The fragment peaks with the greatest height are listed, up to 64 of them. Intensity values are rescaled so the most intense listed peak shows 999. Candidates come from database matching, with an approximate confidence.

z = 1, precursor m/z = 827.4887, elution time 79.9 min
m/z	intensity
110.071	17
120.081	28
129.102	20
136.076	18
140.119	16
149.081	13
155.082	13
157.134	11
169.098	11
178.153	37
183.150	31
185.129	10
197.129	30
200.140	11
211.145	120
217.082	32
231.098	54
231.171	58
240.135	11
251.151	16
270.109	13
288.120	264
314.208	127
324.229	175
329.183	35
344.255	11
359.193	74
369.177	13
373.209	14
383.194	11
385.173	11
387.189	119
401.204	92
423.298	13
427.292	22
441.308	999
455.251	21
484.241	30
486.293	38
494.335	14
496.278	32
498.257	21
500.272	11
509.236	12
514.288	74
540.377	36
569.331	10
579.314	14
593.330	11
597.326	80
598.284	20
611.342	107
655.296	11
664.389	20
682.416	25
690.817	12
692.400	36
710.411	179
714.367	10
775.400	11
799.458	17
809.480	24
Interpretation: SEAVPLLV 98%
Formula: C38H66N8O12
Calculated mass: 826.4800 Da
Precursor error: +1.7 ppm
Intensity explained: 69%
Bonds covered: 6 of 7
Protein's organism: Homo sapiens
Order taken from the database: S1-E2
Peaks accounted for:
  183.150 internal-PL-CO
  197.129 internal-VP
  211.145 internal-PL
  217.082 b2
  231.171 y2
  288.120 b3
  324.229 internal-PLL
  344.255 y3
  359.193 a4
  369.177 b4-H2O
  387.189 b4
  423.298 y4-H2O
  441.308 y4
  484.241 b5
  540.377 y5
  569.331 a6
  579.314 b6-H2O
  597.326 b6
  682.416 a7
  692.400 b7-H2O
  710.411 b7
  809.480 precursor-H2O

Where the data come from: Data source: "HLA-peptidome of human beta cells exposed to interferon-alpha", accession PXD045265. Origin (species): Homo sapiens. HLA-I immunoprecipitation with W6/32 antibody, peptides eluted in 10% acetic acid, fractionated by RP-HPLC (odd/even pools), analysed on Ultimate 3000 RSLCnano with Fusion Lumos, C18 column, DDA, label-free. Experimental condition: strain: ECN90 beta-cell line; material: pancreatic beta cells; treatment: interferon-alpha; fraction: even HPLC fractions pool. No protease was added before measurement.